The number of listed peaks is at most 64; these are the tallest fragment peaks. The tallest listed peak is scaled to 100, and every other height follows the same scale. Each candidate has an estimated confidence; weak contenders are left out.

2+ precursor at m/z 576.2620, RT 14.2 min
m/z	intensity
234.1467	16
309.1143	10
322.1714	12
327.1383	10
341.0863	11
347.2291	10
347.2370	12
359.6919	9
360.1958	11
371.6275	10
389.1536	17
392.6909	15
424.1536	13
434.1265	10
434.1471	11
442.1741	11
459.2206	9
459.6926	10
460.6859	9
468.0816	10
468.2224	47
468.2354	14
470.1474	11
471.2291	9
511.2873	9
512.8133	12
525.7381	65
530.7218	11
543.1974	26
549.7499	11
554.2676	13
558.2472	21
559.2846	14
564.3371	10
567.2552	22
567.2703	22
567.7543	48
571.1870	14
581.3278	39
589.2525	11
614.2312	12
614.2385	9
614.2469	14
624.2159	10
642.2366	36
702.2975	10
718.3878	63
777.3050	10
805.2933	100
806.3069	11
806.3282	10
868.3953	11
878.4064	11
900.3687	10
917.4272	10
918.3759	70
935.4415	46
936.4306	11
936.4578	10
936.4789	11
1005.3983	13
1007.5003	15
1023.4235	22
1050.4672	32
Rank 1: TDGC[+57.0215]HAYLSK (prob. 99%)
PTMs: carbamidomethylation on C4
Share of listed intensity explained: 61%
Cleavages seen: 9 of 9
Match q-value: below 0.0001
Organism: Homo sapiens
Precursor neutral mass: 1150.509 Da
Assignments: 234.15 is y2, 347.23 is y3, 359.69 is y6^2, 459.22 is y8-H2O^2, 459.69 is b8^2, 468.22 is y8^2, 470.15 is DGC[+57.0215]H internal, 525.74 is y9^2, 543.20 is a5, 567.26 is parent-H2O^2, 567.75 is parent-NH3^2, 571.19 is b5, 581.33 is y5, 614.23 is a6, 624.22 is b6-H2O, 642.24 is b6, 718.39 is y6, 805.29 is b7, 878.41 is y7, 900.37 is b8-H2O, 917.43 is y8-H2O, 918.38 is b8, 935.44 is y8, 1005.40 is b9, 1050.47 is y9

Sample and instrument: The sample derives from Homo sapiens. Digestion protease: trypsin.